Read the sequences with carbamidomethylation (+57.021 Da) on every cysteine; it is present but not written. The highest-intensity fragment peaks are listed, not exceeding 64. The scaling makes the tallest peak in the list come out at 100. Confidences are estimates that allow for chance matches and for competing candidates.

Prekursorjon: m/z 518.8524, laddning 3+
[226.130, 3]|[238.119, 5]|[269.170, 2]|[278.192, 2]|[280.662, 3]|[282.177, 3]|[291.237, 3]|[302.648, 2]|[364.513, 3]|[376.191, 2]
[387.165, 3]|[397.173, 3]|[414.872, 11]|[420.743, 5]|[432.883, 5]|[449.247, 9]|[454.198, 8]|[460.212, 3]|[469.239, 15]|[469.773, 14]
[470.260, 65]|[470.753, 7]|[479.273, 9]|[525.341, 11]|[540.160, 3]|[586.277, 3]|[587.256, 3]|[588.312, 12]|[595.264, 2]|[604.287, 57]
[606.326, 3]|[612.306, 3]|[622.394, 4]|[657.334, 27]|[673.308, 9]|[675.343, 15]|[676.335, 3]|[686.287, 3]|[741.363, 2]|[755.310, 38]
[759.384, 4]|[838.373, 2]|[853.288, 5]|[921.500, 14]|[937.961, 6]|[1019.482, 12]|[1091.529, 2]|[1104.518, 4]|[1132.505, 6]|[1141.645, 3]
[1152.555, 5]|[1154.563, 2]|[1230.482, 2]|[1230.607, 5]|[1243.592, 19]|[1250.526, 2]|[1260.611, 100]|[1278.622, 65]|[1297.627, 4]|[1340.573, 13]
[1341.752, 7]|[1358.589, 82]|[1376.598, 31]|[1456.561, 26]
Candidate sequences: {"RS(ph)RS(ph)HS(ph)PMSNR": "leaning, 80%"}
Fragment ions: {"y5": 604.287, "y6-H3PO4": 673.308, "b6-H3PO4": 853.288, "b2-H3PO4": 226.130, "b5-H3PO4": 686.287, "y5-NH3": 587.256, "y5-H2O": 586.277, "y3": 376.191, "y5^2": 302.648}

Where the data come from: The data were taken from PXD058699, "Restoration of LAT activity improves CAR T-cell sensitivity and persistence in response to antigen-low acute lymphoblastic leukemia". The sample analysed here came from Homo sapiens. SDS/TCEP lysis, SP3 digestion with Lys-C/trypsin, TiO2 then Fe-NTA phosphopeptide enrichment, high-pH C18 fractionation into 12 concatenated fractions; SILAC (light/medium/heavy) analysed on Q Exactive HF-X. Digested with trypsin. Spectrometer: Q Exactive HF-X. The software merged each recognised isotope cluster into one peak at charge 1.